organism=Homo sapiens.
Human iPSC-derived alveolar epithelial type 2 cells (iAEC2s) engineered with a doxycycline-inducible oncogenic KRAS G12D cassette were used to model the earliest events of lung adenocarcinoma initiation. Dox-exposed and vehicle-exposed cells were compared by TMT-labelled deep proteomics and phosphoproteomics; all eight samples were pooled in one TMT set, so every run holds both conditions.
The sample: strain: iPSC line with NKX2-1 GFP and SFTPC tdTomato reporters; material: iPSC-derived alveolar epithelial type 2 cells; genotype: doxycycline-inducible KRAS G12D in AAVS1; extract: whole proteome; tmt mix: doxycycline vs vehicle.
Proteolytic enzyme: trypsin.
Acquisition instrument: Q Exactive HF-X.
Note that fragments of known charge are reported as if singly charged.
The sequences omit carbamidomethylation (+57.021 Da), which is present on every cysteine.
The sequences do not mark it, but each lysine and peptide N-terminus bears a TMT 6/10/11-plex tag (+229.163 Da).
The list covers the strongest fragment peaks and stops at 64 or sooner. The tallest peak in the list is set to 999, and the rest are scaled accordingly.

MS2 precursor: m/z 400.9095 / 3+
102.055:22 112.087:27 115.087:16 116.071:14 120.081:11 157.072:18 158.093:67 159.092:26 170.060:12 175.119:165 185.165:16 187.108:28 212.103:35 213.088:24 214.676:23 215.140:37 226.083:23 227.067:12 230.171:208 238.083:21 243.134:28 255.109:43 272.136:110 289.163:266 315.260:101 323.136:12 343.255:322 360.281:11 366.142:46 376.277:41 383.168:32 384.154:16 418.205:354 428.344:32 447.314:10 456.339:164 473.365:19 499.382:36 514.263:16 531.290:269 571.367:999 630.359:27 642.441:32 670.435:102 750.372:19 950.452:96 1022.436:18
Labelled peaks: y1 = 175.12; y2 = 289.16; y3 = 418.21; y4 = 531.29; y5 = 630.36; b1 = 343.26; b2 = 456.34; b3 = 571.37; b4 = 670.44; y1-NH3 = 158.09; y2-NH3 = 272.14; y4-NH3 = 514.26; a1 = 315.26; a2 = 428.34; a4 = 642.44; internal LE-CO = 215.14; internal LE = 243.13; E immonium = 102.06; R-NH3 immonium = 112.09; whole tag = 230.17
Assignment: LIDVLENR (99%)
Modified residues: only the fixed ones
Precursor mass error: -0.8 ppm
Share of listed intensity explained: 83%
Backbone bonds with an ion: 7 of 7
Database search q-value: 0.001
Protein: Probable ATP-dependent RNA helicase DDX23 (DDX23, Q9BUQ8)
Protein's organism: Homo sapiens
Neutral mass: 1199.707 Da